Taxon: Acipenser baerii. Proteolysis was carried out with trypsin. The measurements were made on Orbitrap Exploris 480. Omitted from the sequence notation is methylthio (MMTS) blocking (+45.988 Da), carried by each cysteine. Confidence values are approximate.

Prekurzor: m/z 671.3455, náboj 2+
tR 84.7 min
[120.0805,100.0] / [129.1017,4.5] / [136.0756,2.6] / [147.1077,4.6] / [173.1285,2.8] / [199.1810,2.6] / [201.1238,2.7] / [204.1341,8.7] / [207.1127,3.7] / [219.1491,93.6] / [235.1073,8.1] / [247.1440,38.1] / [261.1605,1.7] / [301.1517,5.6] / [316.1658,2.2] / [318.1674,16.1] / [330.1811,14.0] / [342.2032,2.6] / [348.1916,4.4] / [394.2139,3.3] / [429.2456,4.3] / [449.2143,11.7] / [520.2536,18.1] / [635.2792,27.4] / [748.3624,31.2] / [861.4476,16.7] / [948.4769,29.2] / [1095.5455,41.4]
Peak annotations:
- y(2) +GK, 204.1341
- y(4) +MN, 449.2143
- y(5) +A, 520.2536
- y(6) +D, 635.2792
- y(7) +L, 748.3624
- y(8) +L, 861.4476
- y(9) +S, 948.4769
- y(10) +F, 1095.5455
- b(2) +FV, 247.1440
- b(3) +F, 394.2139
- y(1)-H2O, 129.1017
- y(3)-NH3, 301.1517
- a(2), 219.1491
- int SL-CO, 173.1285
- int SL, 201.1238
- int FS-CO, 207.1127
- int FS, 235.1073
- int FSL-H2O, 330.1811
- int LLD, 342.2032
- int FSL, 348.1916
- immonium F, 120.0805
Sequences that fit:
  FVFSLLDAMNGK - near certain, 99%
Modified residues: none | Share of listed intensity explained: 93% | Cleavages seen: 8 of 11 | Residues whose order the peaks leave open: F1-V2, M9-N10, G11-K12